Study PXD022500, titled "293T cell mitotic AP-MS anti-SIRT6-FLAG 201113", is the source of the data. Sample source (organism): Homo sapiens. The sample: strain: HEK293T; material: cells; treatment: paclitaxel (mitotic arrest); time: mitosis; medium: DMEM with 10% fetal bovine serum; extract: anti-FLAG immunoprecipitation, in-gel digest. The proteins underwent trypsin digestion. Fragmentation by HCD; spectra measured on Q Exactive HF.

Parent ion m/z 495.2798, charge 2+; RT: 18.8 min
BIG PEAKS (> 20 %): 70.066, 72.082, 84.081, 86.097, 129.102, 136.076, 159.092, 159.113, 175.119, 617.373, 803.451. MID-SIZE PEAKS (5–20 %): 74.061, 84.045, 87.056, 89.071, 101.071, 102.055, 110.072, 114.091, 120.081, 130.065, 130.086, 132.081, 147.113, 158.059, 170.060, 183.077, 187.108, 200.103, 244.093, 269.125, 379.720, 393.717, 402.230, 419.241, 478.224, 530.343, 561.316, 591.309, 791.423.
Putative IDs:
1. SVWSNLKR	99%
Monoisotopic mass: 988.5454 Da | Bonds covered: 4 of 7 | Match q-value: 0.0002 | Protein: Small ribosomal subunit protein uS5m (MRPS5, P82675) | Protein's organism: Homo sapiens | Observed mass: 988.545 Da
Peak annotations:
* 72.082 = immonium V
* 84.081 = immonium K-NH3
* 86.097 = immonium L/I
* 87.056 = immonium N
* 159.092 = immonium W
* 159.113 = a2
* 175.119 = y1
* 187.108 = b2
* 393.717 = y6-NH3++
* 402.230 = y6++
* 530.343 = y4
* 617.373 = y5
* 803.451 = y6